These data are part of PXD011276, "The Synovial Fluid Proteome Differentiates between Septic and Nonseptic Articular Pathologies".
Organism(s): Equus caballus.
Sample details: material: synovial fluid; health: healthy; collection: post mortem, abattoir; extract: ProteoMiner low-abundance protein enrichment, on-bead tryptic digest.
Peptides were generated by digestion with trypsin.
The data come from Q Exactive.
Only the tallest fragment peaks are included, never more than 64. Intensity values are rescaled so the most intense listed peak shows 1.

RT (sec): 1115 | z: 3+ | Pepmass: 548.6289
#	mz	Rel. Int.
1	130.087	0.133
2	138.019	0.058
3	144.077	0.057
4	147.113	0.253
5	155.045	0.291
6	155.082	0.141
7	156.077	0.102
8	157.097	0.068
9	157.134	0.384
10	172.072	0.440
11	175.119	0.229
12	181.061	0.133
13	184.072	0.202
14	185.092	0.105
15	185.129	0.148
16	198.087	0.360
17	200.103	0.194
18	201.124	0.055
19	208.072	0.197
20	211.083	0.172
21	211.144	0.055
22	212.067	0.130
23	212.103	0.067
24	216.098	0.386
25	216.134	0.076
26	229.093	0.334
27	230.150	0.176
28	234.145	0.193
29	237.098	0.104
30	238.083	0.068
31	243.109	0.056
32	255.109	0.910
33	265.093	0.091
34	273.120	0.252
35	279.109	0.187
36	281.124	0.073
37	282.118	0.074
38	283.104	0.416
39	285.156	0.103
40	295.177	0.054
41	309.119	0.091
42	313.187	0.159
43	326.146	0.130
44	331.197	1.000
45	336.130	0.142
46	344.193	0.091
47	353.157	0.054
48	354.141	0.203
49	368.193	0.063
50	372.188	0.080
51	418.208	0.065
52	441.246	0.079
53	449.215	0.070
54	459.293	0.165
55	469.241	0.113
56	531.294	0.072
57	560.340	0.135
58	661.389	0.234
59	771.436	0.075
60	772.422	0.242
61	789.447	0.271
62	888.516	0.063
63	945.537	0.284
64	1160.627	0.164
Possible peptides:
1) GNGAAISQGVQTTKPSK [99%]
Modifications: none; Error: +0.6 ppm; Intensity explained: 77%; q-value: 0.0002; Species: Equus caballus; Precursor neutral mass: 1642.865 Da
Assigned peaks:
130.09 y1-NH3
144.08 a2
147.11 y1
155.05 b2-NH3
157.10 y3-H2O++
157.13 AI-CO internal
172.07 b2
185.09 PS internal
185.13 AI internal
198.09 SQ-H2O internal
200.10 GAA internal
201.12 IS internal
211.08 b3-H2O
212.07 b3-NH3
216.10 SQ internal
216.13 y2-H2O
229.09 b3
230.15 y4++
234.15 y2
243.11 NGA internal
255.11 SQG-H2O internal
273.12 SQG internal
282.12 b4-H2O
283.10 b4-NH3
285.16 QGV internal
313.19 y3-H2O
331.20 y3
353.16 b5-H2O
354.14 b5-NH3
372.19 SQGV internal
459.29 y4
560.34 y5
661.39 y6
771.44 y7-H2O
772.42 y7-NH3
789.45 y7
888.52 y8
945.54 y9
1160.63 y11